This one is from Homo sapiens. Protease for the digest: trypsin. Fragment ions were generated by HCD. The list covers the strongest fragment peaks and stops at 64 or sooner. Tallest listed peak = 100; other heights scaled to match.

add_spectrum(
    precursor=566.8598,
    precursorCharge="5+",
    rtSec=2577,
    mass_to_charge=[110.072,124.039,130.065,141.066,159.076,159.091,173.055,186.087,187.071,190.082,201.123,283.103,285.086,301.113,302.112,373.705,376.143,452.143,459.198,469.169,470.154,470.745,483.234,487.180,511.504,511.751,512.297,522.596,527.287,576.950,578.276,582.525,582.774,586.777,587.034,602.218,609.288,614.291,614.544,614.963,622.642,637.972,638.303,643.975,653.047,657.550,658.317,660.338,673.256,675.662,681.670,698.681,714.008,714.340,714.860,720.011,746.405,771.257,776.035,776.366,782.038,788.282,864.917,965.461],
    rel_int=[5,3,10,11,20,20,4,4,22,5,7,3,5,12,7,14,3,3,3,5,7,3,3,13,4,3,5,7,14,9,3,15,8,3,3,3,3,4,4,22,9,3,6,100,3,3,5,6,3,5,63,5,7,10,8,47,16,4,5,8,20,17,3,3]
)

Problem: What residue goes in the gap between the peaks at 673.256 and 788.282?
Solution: A residue mass of 115.027, that of aspartate (D), matches the observed gap of 115.026.

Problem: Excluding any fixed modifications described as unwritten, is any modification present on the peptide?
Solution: Yep: oxidation on M14.

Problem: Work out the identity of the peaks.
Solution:
- y4+, 512.297
- y6+ +PH, 746.405
- y6++, 373.705
- y8++ +GH, 470.745
- y9++ +L, 527.287
- y11++ +M[+15.9949]D, 658.317
- y12++ +L, 714.860
- y13+++ +H, 522.596
- y14++ +Y, 864.917
- y14+++, 576.950
- y15+++ +N, 614.963
- y16++ +S, 965.461
- y16+++, 643.975
- y17+++ +L, 681.670
- y18+++ +D, 720.011
- y19+++ +W, 782.038
- b2+ +GE, 187.071
- b5+ +DGQ, 487.180
- b6+ +W, 673.256
- b7+ +D, 788.282
- b5-H2O+, 469.169
- b5-NH3+, 470.154
- b7-NH3+, 771.257
- a2+, 159.076
- internal DG, 173.055
- internal GQ, 186.087
- internal LS, 201.123
- internal DGQ, 301.113
- internal WD, 302.112
- Imm-H, 110.072
- Imm-W, 159.091

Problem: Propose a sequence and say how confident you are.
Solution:
  GEDGQWDLSNYHLM[+15.9949]DLGHPHHSIR	near certain

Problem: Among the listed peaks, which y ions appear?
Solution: y4, y6, y8, y9, y11, y12, y13, y14, y15, y16, y17, y18 and y19.

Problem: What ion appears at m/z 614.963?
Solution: m/z 614.963 is identified as y15+++, representing the last 15 residues (NYHLMDLGHPHHSIR), charge 3+.